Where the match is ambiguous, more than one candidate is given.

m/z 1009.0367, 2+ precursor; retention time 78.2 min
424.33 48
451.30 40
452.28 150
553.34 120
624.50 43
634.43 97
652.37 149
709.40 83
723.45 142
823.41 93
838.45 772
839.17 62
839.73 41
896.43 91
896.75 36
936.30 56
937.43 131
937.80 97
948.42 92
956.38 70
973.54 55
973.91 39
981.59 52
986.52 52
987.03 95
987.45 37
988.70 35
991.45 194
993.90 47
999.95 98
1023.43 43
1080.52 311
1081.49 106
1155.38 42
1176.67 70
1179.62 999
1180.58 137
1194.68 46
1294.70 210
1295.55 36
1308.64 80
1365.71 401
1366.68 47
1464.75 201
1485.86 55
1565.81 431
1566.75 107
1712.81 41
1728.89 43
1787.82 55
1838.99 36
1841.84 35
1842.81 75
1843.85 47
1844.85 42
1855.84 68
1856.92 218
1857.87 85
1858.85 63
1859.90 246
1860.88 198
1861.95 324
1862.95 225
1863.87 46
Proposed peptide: (tmtpro)-FTVADVGSLNGTYVNR
Probability: 99%
Protein match: FHA domain-containing protein (KY5_1113c, A0A291Q319); Neutral mass: 2016.059 Da; Peptide ends: one end was not made by the enzyme; Order not fixed by the main ion series: S8-L9, G11-V14
Interpreted peaks:
ion	m/z
a1	424.33
b1	452.28
b2	553.34
a3	624.50
b3-H2O	634.43
y5 or b3	652.37
y6	709.40
b4	723.45
y7	823.41
b5	838.45
b6	937.43
prec-H2O^2	999.95
y9	1023.43
y10	1080.52
y10+i	1081.49
b9-H2O	1176.67
y11	1179.62
y11+i	1180.58
b9	1194.68
y12	1294.70
y12+i	1295.55
b10	1308.64
y13	1365.71
y13+i	1366.68
y14	1464.75
y15	1565.81
y15+i	1566.75
b14	1728.89
b15	1842.81
b15+i	1843.85

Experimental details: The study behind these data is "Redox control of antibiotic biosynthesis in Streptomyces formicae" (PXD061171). Material from Streptomyces formicae was analysed. Recorded for this sample: material: whole-cell biomass; medium: SFM agar; time: 5 days growth. The protease here was trypsin. Instrument = Orbitrap Eclipse; fragmentation = CID. MS2 resolution: low (0.5 m/z tolerance).